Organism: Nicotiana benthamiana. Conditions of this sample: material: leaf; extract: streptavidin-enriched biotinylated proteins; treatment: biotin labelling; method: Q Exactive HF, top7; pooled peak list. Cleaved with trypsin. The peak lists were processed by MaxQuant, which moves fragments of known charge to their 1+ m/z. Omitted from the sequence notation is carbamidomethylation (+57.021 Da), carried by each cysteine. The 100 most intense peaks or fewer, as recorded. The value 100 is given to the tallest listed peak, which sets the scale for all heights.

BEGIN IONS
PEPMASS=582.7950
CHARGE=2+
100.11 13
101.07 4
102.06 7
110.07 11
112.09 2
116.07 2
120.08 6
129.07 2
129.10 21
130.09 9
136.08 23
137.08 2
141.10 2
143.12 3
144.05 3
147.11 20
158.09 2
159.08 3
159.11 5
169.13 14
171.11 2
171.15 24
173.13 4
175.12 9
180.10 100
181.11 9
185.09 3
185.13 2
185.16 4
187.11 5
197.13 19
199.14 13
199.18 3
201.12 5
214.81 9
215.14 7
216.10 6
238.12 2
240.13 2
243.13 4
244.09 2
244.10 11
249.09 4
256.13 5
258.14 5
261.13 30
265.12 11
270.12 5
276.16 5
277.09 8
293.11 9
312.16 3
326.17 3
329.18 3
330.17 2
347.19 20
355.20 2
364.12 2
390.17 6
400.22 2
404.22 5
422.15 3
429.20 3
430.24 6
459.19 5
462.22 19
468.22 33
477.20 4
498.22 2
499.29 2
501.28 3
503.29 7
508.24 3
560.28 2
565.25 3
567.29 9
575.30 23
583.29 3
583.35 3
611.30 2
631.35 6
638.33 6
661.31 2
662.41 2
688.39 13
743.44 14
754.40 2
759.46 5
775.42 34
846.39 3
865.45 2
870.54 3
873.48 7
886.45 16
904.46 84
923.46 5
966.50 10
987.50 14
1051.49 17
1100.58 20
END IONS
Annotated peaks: 147.11 [y1]; 276.16 [y2]; 347.19 [y3]; 462.22 [y4]; 575.30 [y5]; 688.39 [y6]; 775.42 [y7]; 904.46 [y8]; 1051.49 [y9]; 261.13 [b2]; 390.17 [b3]; 477.20 [b4]; 129.10 [y1-H2O]; 130.09 [y1-NH3]; 258.14 [y2-H2O]; 329.18 [y3-H2O]; 330.17 [y3-NH3]; 886.45 [y8-H2O]; 987.50 [y9-CH4SO]; 197.13 [b2-CH4SO]; 326.17 [b3-CH4SO]; 459.19 [b4-H2O]; 754.40 [b7-CH4SO]; 364.12 [int M[+15.9949]ES]; 429.20 [int IDAE]; 102.06 [immonium E]
Proposed peptide: LM[+15.9949]ESIIDAEK (prob. 0.99)
Calculated monoisotopic mass: 1163.5744 Da; Bonds covered: 9 of 9